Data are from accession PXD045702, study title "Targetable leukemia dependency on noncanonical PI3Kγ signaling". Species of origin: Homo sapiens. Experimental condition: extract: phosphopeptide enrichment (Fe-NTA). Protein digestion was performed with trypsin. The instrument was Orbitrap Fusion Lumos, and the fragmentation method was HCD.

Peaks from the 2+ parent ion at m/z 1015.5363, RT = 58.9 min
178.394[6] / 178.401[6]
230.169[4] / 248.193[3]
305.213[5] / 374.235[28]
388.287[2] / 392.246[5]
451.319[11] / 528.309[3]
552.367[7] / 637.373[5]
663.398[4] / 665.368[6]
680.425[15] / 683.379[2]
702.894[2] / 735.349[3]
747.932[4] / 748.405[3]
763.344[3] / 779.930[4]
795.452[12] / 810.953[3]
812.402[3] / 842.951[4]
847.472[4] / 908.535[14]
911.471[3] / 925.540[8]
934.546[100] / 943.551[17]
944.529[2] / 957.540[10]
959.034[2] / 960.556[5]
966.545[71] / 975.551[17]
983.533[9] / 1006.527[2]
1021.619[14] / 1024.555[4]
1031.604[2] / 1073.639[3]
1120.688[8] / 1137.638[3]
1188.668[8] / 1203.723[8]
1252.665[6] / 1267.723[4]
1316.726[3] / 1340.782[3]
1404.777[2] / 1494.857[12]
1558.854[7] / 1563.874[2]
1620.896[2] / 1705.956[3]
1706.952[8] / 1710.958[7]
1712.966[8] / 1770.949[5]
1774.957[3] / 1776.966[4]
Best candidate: [+304.2071]-S[+79.9663]PGHM[+15.9949]VILDQTK[+304.2071]
Confidence: confident
Modified residues: a TMTpro tag on the N-terminus, phosphorylation on S1, oxidation on M5 and a TMTpro tag on K12; Molecular formula: C73[13C]14H147N18[15N]4O28PS; Calculated mass: 2029.0565 Da; Error: +0.8 ppm; Matched intensity: 46%; Cleavages seen: 10 of 11; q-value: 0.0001; Organism: Homo sapiens; Neutral mass: 2029.058 Da
Annotation:
ion	m/z
tag ion	305.213
y1	451.319
b3-H3PO4	528.309
y2	552.367
y3-NH3	663.398
b4-H3PO4	665.368
y3	680.425
y9²⁺	702.894
a4	735.349
y11-CH4SO²⁺	747.932
b4	763.344
y11²⁺	779.930
y4	795.452
b5-H3PO4	812.402
y5	908.535
b6-H3PO4	911.471
parent-H3PO4²⁺	966.545
parent-CH4SO²⁺	983.533
parent-H2O²⁺	1006.527
y6	1021.619
b7-H3PO4	1024.555
y7	1120.688
b8-H3PO4	1137.638
y8-CH4SO	1203.723
b9-H3PO4	1252.665
y8	1267.723
y9-CH4SO	1340.782
y9	1404.777
y11-CH4SO	1494.857
y11	1558.854